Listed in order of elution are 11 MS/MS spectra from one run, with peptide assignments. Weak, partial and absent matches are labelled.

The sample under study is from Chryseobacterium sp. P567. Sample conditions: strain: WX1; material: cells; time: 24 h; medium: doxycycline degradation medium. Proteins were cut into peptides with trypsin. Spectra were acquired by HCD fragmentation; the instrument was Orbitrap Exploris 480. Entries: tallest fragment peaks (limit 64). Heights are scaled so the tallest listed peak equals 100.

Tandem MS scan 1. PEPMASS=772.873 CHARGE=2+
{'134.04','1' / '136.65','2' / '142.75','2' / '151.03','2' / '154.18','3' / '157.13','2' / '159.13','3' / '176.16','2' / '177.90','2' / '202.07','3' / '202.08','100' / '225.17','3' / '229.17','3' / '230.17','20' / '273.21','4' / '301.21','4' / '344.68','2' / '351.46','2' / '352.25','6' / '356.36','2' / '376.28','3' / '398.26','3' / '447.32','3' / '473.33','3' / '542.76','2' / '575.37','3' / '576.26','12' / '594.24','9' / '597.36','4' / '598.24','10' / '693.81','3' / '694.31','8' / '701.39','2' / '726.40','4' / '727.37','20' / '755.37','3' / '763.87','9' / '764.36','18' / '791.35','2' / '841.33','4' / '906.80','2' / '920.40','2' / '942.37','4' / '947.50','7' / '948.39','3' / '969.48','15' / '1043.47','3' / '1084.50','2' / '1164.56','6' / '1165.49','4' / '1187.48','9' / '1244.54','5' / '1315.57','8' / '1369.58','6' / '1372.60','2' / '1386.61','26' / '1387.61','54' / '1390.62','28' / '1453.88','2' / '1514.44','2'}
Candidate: (+229.16)-AC(+57.02)DNEEQAK(+229.16) plus a sodium ion in place of a proton (+21.982 Da), site not determined, probability 75%
Assigned peaks: cleaved tag (230.17), a1 (273.21), b1 (301.21), y1 (376.28), y2 (447.32), y7++ (542.76), y3 (575.37), b3 (576.26), y4 (726.40), precursor-H2O++ (763.87), precursor-NH3++ (764.36), y6 (969.48), y7 (1084.50), y8 (1244.54)

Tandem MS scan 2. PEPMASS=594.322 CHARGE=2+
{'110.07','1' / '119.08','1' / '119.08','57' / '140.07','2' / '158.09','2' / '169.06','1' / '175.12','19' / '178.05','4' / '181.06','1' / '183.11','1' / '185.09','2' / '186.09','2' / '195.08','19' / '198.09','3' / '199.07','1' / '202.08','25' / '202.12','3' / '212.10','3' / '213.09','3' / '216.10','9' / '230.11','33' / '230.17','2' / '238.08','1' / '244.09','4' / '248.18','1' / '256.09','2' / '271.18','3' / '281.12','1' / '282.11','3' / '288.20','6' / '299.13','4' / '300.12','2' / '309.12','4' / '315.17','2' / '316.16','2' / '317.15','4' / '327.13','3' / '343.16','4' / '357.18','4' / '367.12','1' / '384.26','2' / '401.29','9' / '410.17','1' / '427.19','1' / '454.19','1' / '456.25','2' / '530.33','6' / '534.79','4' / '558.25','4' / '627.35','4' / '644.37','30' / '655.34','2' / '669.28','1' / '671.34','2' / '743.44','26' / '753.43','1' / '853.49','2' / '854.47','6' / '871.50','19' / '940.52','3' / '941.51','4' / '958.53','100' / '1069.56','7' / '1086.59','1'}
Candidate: TQSQVNEIIR, probability 99%
Modified residues: none | Bonds covered: 9 of 9
Assigned peaks: y1-NH3 (158.09), y1 (175.12), internal QS-H2O (198.09), a2 (202.12), b2-H2O (212.10), b2-NH3 (213.09), internal QS (216.10), b2 (230.11), internal NE (244.09), y2-NH3 (271.18), y2 (288.20), b3-H2O (299.13), b3-NH3 (300.12), internal SQV (315.17), b3 (317.15), internal VNE (343.16), internal NEI (357.18), y3-NH3 (384.26), y3 (401.29), b4-H2O (427.19), internal VNEI (456.25), y4 (530.33), y9-H2O++ (534.79), y5-NH3 (627.35), y5 (644.37), y6 (743.44), y7-H2O (853.49), y7-NH3 (854.47), y7 (871.50), y8-H2O (940.52), y8-NH3 (941.51), y8 (958.53), y9-NH3 (1069.56), y9 (1086.59)

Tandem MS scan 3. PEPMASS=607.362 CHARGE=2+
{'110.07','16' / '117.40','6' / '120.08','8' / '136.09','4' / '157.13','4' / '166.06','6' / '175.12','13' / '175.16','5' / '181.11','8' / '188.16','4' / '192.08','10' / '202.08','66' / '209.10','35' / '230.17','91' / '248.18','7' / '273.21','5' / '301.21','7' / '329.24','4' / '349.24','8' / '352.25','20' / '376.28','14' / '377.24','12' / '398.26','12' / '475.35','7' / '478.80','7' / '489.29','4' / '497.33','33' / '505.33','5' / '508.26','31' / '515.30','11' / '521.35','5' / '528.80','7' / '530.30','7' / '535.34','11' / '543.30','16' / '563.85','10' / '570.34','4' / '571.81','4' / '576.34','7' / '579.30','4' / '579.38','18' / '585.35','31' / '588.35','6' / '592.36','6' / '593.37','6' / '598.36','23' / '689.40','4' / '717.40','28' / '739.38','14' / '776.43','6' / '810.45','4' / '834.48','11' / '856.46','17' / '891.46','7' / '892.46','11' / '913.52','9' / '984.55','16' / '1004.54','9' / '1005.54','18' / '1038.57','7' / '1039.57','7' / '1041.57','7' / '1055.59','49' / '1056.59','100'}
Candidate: (+229.16)-ASTVEVK(+229.16) and a sodium ion in place of a proton (+21.982 Da), position not fixed by the fragments, probability 40%
Assigned peaks: cleaved tag (230.17), a1 (273.21), b1 (301.21), y1 (376.28), y2 (475.35), b3 (489.29), b4 (588.35), precursor-H2O++ (598.36), b5 (739.38), y6 (913.52)

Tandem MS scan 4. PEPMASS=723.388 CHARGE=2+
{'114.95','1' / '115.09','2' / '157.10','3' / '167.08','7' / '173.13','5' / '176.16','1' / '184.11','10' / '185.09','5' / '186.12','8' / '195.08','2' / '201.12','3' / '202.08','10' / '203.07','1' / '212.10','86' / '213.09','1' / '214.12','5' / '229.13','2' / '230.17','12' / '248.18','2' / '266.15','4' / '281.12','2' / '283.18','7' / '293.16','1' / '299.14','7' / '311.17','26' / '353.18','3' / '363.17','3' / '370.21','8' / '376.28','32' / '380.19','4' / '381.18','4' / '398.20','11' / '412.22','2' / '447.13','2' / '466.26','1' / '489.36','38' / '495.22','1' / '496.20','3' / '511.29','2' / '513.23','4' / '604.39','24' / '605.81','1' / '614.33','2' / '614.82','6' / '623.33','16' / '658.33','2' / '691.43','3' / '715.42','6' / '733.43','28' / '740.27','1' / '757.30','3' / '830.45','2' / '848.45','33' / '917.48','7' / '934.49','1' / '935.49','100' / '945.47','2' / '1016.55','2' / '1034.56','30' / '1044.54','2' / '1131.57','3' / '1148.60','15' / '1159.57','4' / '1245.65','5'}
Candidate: ISPNVSDEDLK(+229.16), probability 99%
Modified residues: a TMT 6/10/11-plex tag on K11 | Bonds covered: 9 of 10
Assigned peaks: internal SP-CO (157.10), internal SP-H2O (167.08), a2 (173.13), internal PN-CO (184.11), internal SP (185.09), internal NV-CO (186.12), b2 (201.12), internal SD (203.07), internal PN (212.10), internal NV (214.12), cleaved tag (230.17), internal SPN-H2O (281.12), internal SPN (299.14), internal PNV (311.17), y1 (376.28), internal SPNV (398.20), b4 (412.22), internal SDED (447.13), y2 (489.36), b5 (511.29), internal PNVSD (513.23), y3 (604.39), y9-H2O++ (614.33), y9-NH3++ (614.82), y9++ (623.33), y10-NH3++ (658.33), y4-H2O (715.42), y4 (733.43), y5-H2O (830.45), y5 (848.45), y6-H2O (917.48), y6 (935.49), y7-H2O (1016.55), y7 (1034.56), y8-NH3 (1131.57), y8 (1148.60), y9 (1245.65)

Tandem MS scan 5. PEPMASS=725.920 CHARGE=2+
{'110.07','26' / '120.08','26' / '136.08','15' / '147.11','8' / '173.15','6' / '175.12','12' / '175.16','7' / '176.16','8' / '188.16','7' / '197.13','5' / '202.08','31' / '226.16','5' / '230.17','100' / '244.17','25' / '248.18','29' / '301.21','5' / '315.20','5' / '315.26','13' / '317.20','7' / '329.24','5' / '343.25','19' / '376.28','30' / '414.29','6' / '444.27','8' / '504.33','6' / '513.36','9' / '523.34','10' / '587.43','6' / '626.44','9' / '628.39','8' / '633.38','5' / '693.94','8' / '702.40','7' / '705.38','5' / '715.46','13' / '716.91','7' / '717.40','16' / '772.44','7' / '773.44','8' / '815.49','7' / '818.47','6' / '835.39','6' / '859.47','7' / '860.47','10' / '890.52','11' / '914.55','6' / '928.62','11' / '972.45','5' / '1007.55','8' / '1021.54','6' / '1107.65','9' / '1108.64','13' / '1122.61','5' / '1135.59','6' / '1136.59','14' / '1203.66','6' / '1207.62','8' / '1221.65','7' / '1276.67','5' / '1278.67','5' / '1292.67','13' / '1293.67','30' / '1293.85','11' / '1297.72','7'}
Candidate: (+229.16)-VN(+0.98)NFIEQK(+229.16), probability 75%
Assigned peaks: Imm-F (120.08), cleaved tag (230.17), b1 (329.24), y1 (376.28), b2 (444.27), y2 (504.33), y3 (633.38), b4 (705.38), precursor-H2O++ (716.91), precursor-NH3++ (717.40), b5 (818.47), y6 (1007.55), y7 (1122.61)

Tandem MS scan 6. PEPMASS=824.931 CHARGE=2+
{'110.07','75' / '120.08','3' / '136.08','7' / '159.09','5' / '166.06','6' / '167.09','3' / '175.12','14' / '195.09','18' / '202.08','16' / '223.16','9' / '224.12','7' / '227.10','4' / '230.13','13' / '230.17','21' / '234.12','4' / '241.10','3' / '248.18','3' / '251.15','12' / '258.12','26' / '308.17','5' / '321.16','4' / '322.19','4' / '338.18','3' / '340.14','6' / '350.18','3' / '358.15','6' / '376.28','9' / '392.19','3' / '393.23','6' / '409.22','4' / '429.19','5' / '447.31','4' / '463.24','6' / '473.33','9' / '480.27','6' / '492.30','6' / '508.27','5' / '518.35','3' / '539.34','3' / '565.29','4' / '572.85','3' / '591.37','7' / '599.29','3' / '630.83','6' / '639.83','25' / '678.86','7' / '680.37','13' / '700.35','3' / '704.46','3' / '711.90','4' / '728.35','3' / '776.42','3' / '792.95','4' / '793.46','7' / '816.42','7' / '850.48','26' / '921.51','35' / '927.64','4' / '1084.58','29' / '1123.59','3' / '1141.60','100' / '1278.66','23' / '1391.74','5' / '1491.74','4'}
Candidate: WALHGYAGIGTIAYR, probability 50%; or WALHGYAGIGTLAYR, probability 50%
Assigned peaks for the leading candidate: Imm-H (110.07), Imm-Y (136.08), Imm-W (159.09), internal HG-CO (167.09), y1 (175.12), internal HG (195.09), internal LH-CO (223.16), a2 (230.13), internal LH (251.15), b2 (258.12), internal LHG (308.17), y2-NH3 (321.16), internal ALH (322.19), y2 (338.18), internal HGY (358.15), y3-NH3 (392.19), y3 (409.22), internal HGYA (429.19), a4 (480.27), b4 (508.27), b5 (565.29), y12-H2O++ (630.83), y12++ (639.83), y6 (680.37), a6 (700.35), b6 (728.35), y7-NH3 (776.42), y7 (793.46), precursor-NH3++ (816.42), y8 (850.48), y9 (921.51), y10 (1084.58), y11-H2O (1123.59), y11 (1141.60), y12 (1278.66), y13 (1391.74)

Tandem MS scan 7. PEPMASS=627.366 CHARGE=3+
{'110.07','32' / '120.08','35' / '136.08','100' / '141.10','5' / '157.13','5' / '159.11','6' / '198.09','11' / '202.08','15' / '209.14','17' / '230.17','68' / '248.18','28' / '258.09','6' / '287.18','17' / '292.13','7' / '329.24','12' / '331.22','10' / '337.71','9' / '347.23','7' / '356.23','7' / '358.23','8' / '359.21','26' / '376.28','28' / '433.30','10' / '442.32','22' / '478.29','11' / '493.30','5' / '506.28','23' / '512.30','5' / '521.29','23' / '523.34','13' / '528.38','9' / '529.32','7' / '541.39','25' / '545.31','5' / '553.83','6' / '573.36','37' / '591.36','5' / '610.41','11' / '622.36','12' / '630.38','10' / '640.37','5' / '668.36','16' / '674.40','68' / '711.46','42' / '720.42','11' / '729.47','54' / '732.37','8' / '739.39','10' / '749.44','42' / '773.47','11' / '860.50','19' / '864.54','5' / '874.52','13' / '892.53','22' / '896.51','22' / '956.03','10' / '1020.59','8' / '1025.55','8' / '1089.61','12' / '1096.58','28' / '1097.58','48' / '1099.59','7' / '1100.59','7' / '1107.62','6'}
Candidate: (+229.16)-VIVSTYQSVTGT(-18.01)GK(+229.16), probability 70%; or (+229.16)-VIVSTYQSVT(-18.01)GTGK(+229.16), probability 20%
Assigned peaks for the leading candidate: Imm-Y (136.08), internal GT(-18.01)G (198.09), cleaved tag (230.17), y4++ (287.18), internal YQ (292.13), b1 (329.24), y5++ (337.71), y1 (376.28), y2 (433.30), b2 (442.32), b3 (541.39), y4 (573.36), b4-H2O (610.41), y5 (674.40), b5-H2O (711.46), b5 (729.47), y6 (773.47), y7 (860.50), a6 (864.54), b6-H2O (874.52), b6 (892.53), b7 (1020.59), b8-H2O (1089.61), b8 (1107.62)

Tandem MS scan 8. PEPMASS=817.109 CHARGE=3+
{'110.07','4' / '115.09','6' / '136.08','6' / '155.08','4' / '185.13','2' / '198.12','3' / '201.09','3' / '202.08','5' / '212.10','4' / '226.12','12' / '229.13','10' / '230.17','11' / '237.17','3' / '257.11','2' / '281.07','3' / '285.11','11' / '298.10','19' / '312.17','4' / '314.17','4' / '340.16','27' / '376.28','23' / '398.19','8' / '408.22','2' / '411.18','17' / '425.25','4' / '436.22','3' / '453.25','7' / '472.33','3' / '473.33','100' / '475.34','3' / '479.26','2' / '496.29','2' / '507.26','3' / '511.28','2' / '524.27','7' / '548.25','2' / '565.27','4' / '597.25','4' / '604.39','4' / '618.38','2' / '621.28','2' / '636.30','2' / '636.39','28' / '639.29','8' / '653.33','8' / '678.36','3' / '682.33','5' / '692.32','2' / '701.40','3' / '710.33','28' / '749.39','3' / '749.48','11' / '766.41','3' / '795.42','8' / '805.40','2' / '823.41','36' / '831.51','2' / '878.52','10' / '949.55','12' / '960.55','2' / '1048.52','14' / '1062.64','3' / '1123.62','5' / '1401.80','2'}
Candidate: C(+57.02)HIIDALPQPGGQLAELYPK(+229.16), probability 99%
Modified residues: carbamidomethylation on C1 and a TMT 6/10/11-plex tag on K20 | Bonds covered: 14 of 19
Assigned peaks: Imm-H (110.07), Imm-Y (136.08), internal PG (155.08), internal AL (185.13), internal PQ-CO (198.12), internal AE (201.09), internal PGG (212.10), internal PQ (226.12), cleaved tag (230.17), y2++ (237.17), b2 (298.10), internal LAE (314.17), internal QPGG (340.16), y1 (376.28), b3 (411.18), internal PGGQL (453.25), y2 (473.33), internal HIID (479.26), b4 (524.27), internal PQPGGQ (565.27), y3-H2O (618.38), b5-H2O (621.28), y3 (636.39), b5 (639.29), a6 (682.33), b6-H2O (692.32), y11++ (701.40), b6 (710.33), y4 (749.48), a7 (795.42), b7-H2O (805.40), b7 (823.41), y5 (878.52), y6 (949.55), b9 (1048.52), y7 (1062.64), y11 (1401.80)

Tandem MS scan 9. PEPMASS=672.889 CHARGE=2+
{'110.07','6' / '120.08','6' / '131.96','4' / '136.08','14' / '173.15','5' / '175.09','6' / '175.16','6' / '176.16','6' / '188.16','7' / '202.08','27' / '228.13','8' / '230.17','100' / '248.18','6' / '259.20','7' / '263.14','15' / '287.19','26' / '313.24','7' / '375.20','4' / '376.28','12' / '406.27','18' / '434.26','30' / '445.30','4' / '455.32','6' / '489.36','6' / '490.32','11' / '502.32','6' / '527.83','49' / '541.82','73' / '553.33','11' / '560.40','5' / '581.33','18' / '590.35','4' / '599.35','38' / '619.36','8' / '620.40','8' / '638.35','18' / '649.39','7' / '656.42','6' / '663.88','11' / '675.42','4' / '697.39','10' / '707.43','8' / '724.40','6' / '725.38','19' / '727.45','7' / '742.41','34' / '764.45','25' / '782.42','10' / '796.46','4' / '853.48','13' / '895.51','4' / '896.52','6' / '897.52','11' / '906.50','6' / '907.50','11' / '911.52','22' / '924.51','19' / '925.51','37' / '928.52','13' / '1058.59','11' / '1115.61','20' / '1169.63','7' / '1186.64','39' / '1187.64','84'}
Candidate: (+229.16)-GFFGSK(+229.16)PF, probability 99%
Modified residues: a TMT 6/10/11-plex tag on the N-terminus and a TMT 6/10/11-plex tag on K6 | Bonds covered: 7 of 7
Assigned peaks: Imm-F (120.08), cleaved tag (230.17), a1 (259.20), y2 (263.14), b1 (287.19), a2 (406.27), b2 (434.26), internal GSK(+229.16) (502.32), b6++ (541.82), a3 (553.33), b3 (581.33), b7++ (590.35), y3 (620.40), b4 (638.35), internal FGSK(+229.16) (649.39), precursor-H2O++ (663.88), a5 (697.39), y4 (707.43), b5 (725.38), y5 (764.45), y6 (911.52), y7 (1058.59)

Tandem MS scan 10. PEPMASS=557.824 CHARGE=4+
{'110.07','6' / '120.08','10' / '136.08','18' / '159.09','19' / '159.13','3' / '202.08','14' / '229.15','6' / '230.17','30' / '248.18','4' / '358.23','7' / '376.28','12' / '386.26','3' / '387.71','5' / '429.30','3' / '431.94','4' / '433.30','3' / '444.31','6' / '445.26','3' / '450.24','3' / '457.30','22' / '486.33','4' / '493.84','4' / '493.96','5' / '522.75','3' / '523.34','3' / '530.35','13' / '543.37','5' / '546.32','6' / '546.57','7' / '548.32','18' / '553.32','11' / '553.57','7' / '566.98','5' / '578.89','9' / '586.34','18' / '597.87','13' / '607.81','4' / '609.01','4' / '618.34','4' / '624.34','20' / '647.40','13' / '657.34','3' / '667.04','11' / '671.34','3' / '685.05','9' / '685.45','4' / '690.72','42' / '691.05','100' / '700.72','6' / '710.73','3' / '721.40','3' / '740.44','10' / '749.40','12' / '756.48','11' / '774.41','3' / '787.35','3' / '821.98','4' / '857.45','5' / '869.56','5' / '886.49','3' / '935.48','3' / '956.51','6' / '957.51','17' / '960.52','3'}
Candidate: not identified

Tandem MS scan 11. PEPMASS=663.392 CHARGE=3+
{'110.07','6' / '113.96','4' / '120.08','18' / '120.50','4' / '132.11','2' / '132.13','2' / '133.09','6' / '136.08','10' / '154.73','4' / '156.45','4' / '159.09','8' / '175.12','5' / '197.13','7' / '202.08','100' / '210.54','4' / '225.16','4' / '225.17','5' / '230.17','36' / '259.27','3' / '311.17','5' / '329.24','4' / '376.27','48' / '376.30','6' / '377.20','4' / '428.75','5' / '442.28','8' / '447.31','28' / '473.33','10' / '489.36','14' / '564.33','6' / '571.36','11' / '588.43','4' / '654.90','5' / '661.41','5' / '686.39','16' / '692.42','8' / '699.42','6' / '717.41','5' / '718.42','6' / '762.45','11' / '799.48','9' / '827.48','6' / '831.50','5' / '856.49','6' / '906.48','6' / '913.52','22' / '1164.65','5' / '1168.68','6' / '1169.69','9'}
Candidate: (+229.16)-VIEDLGGLTVTDVAK(+229.16), probability 99%
Modified residues: a TMT 6/10/11-plex tag on the N-terminus and a TMT 6/10/11-plex tag on K15 | Bonds covered: 10 of 14
Assigned peaks: cleaved tag (230.17), b1 (329.24), y1 (376.27), y2 (447.31), b3 (571.36), y4 (661.41), b4 (686.39), y5 (762.45), b5 (799.48), b6 (856.49), b7 (913.52)